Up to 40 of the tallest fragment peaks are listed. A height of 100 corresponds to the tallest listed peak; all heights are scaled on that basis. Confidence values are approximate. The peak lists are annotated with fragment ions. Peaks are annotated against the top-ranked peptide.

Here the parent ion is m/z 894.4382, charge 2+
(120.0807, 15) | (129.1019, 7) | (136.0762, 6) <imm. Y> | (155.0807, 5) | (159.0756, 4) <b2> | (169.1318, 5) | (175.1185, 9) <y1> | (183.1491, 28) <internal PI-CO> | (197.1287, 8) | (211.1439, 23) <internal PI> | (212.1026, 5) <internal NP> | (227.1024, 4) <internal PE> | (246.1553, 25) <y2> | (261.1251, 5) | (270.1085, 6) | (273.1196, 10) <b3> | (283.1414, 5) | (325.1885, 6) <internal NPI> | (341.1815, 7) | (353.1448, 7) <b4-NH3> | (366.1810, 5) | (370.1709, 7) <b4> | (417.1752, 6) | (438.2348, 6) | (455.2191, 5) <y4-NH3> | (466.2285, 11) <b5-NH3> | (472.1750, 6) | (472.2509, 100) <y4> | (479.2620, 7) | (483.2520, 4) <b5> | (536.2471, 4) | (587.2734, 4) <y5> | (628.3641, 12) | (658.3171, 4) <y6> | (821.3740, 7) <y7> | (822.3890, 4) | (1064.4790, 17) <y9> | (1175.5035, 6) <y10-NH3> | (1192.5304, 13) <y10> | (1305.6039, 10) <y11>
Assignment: TGNPIIQGWYADPEAR, probability 99%
Modifications: none
Mass error: -1.1 ppm
Explained intensity: 74%

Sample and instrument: Sample conditions: material: conidial surface peptides (trypsin shaving); medium: potato dextrose agar. Protein cleavage by trypsin. Data acquired on Q Exactive HF.